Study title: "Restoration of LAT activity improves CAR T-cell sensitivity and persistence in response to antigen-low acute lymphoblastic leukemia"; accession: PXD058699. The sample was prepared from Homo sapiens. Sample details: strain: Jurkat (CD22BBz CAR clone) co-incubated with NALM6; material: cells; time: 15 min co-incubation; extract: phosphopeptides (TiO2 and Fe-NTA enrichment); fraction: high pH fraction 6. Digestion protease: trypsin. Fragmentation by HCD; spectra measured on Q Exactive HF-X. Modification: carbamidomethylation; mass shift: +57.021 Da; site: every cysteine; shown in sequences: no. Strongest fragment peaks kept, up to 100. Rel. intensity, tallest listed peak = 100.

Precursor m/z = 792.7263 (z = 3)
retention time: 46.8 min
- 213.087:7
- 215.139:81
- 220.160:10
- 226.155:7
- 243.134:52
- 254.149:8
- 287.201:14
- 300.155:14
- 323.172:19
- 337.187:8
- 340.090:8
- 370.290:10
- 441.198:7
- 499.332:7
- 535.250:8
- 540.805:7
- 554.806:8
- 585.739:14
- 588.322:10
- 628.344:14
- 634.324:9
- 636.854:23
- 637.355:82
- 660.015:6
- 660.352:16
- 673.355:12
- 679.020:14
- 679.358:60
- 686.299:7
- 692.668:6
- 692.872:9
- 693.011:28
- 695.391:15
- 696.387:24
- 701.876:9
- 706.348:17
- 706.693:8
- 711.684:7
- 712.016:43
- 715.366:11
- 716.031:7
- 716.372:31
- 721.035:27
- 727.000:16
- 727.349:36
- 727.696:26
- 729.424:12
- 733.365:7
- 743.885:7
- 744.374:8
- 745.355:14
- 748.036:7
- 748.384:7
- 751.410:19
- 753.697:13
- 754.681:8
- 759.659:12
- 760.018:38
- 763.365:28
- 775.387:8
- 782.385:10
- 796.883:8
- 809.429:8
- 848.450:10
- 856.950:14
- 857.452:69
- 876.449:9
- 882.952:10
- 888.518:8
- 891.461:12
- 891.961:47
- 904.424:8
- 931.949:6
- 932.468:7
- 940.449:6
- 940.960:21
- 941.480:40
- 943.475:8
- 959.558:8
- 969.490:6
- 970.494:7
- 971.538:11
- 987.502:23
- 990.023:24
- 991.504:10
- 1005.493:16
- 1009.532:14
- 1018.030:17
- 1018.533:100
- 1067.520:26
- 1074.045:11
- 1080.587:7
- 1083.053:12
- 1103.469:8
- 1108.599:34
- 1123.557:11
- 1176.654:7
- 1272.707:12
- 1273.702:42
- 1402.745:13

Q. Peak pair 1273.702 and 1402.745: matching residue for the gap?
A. The difference is 129.043, which corresponds to glutamate (E), residue mass 129.043.

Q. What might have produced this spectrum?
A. LEGPVS[Phospho]PDVEPGK[Label:2H(4)]EETEESK[Label:2H(4)]K[Label:2H(4)]
Estimated probability: 0.99

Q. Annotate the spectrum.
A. 213.087 PD internal, 215.139 a2+, 220.160 SK[Label:2H(4)] internal, 243.134 b2+, 254.149 GPV internal, 287.201 PGK[Label:2H(4)] internal, 300.155 b3+, 370.290 y3+, 441.198 PDVE internal, 499.332 y4+, 628.344 y11-H2O++, 637.355 y11++, 692.872 y12-H2O++, 693.011 y18+++, 701.876 y12++, 712.016 y19+++, 729.424 y6+, 751.410 y13++, 775.387 b15-H3PO4++, 848.450 y15-H2O++, 857.452 y15++, 876.449 b9-H3PO4+, 891.961 y16-H3PO4++, 931.949 y16-H2O++, 969.490 y8-H2O+, 970.494 y8-H2O+ iso1, 987.502 y8+, 990.023 y18-H3PO4++, 1005.493 b10-H3PO4+, 1018.533 y19-H3PO4++, 1067.520 y19++, 1083.053 y20-H3PO4++, 1103.469 b10+, 1176.654 y10+, 1273.702 y11+, 1402.745 y12+